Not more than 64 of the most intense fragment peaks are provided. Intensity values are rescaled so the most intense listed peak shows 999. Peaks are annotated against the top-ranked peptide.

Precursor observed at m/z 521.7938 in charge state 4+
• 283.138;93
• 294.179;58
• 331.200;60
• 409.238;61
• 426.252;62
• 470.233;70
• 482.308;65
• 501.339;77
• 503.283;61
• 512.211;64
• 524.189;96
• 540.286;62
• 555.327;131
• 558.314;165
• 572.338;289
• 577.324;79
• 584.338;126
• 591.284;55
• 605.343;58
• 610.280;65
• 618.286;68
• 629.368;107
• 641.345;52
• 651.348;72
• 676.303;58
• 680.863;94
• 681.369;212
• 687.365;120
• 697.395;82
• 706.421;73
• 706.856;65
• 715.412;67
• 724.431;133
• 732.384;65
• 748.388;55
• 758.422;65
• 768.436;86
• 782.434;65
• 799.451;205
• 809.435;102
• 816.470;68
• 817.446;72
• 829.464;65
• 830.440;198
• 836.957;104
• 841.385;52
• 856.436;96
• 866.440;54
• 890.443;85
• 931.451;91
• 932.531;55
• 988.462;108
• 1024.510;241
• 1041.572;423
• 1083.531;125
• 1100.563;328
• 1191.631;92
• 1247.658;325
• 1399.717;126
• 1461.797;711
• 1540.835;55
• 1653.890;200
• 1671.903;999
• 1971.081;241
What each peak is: 572.34 y5; 687.37 y6; 1100.56 y9; 1247.66 y10; 680.86 y11(2+); 1461.80 y12; 1671.90 y14; 1971.08 y17; 724.43 b7; 1083.53 y9-NH3; 1653.89 y14-H2O; 706.42 b7-H2O; 748.39 b13-NH3(2+); 470.23 int RDPT
Assignment: INGKPITIFQERDPTNIK (fairly confident, 90%)
Calculated mass: 2083.1426 Da
Mass error: +1.7 ppm
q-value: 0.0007
Precursor neutral mass: 2083.146 Da
Cleavage: one end was not made by the enzyme
Stretches of unproven order: N2-K4, P5-I6, Q10-R12, P14-K18

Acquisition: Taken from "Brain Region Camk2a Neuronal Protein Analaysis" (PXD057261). Sample from Mus musculus. The sample: extract: BONCAT-labelled protein enrichment (DBCO beads). enzyme=trypsin. Acquired on timsTOF Pro.